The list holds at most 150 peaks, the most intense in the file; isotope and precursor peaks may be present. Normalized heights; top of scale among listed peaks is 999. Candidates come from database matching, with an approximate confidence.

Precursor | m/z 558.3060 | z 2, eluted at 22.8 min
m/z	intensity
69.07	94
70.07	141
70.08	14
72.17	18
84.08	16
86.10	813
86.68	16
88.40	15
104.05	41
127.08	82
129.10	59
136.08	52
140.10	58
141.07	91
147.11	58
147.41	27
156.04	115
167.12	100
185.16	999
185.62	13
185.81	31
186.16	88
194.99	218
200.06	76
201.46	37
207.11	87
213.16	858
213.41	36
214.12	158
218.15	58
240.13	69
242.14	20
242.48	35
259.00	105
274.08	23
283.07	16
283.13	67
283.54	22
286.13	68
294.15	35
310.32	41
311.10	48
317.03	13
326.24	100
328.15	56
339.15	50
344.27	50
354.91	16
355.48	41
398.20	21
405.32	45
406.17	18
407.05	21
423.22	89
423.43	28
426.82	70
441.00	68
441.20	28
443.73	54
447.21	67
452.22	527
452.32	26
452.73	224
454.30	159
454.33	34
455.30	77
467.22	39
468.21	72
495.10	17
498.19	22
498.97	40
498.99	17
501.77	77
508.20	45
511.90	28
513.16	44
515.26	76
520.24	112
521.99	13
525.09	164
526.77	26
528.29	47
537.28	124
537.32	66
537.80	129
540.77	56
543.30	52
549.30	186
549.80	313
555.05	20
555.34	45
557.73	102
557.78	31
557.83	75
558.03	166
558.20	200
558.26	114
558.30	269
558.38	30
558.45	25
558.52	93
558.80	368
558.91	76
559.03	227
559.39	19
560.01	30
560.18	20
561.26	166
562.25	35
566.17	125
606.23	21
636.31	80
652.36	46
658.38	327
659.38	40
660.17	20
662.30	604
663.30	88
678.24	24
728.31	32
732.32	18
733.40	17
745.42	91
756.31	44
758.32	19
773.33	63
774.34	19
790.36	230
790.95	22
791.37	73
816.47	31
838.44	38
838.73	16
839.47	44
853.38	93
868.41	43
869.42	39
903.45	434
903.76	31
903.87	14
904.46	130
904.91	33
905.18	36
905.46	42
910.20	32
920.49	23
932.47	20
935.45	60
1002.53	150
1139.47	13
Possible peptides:
1. IVIQTNDGQK	0.99
Formula: C47H82N14O17; Calculated mass: 1114.5982 Da; Precursor mass error: -0.7 ppm; Explained intensity: 48%; Bonds covered: 7 of 9; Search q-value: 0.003; Protein: Protein disulfide-isomerase (L484_013361, W9R743); Neutral mass: 1114.597 Da; Specificity: one end was not made by the enzyme
What each peak is: 185.16 (a2) | 213.16 (b2) | 86.10 (immonium L/I) | 662.30 (y6) | 452.22 (y8^2) | 903.45 (y8) | 549.80 (prec-NH3^2) | 558.30 (prec^2) | 790.36 (y7) | 549.30 (prec-H2O^2) | 561.26 (y5) | 454.30 (b4) | 1002.53 (y9) | 904.46 (y8 iso1) | 326.24 (b3) | 186.16 (a2 iso1) | 663.30 (y6 iso1) | 455.30 (b4 iso1) | 501.77 (y9^2) | 791.37 (y7 iso1) | 447.21 (y4) | 773.33 (y7-NH3) | 129.10 (y1-H2O) | 147.11 (y1) | 652.36 (b6-NH3) | 555.34 (b5) | 905.46 (y8 iso2) | 774.34 (y7-NH3 iso1)

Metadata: The biological source of the sample is Morus alba. Cleaved with trypsin. The fragmentation method was CID, and the measurements were made on 6550 iFunnel Q-TOF LC/MS.